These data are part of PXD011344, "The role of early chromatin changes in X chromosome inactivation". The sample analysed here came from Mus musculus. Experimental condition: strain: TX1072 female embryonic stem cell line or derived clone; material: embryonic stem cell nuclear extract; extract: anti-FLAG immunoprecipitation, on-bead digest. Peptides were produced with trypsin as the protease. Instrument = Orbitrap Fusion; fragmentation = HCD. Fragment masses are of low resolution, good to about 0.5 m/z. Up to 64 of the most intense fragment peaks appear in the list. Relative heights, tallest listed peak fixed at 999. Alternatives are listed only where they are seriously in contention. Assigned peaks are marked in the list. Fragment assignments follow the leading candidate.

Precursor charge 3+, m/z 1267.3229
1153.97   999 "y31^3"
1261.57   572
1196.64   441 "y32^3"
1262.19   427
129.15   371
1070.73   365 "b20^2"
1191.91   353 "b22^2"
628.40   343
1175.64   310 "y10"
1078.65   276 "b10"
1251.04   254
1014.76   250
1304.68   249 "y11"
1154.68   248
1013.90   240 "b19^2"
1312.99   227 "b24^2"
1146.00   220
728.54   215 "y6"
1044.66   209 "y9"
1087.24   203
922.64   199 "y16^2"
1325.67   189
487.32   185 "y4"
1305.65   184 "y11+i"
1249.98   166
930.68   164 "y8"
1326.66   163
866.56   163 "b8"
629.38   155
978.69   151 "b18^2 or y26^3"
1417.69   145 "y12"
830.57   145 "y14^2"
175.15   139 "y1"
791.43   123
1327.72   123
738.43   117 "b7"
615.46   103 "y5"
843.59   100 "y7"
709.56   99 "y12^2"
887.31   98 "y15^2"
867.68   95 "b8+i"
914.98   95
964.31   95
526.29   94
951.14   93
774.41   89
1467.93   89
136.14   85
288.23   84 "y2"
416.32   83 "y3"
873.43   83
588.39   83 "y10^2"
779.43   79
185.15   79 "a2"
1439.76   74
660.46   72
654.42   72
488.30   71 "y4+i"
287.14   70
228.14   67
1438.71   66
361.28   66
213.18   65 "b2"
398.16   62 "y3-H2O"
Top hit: IVKPNGEKPDEFESGISQALLELEMNSDLKAQLR via the M+1 peak (70%); IVKPNGEKPDEFESGISQ(deam)ALLELEMNSDLKAQLR (10%)
From protein: Small ribosomal subunit protein eS7 (Rps7, P62082)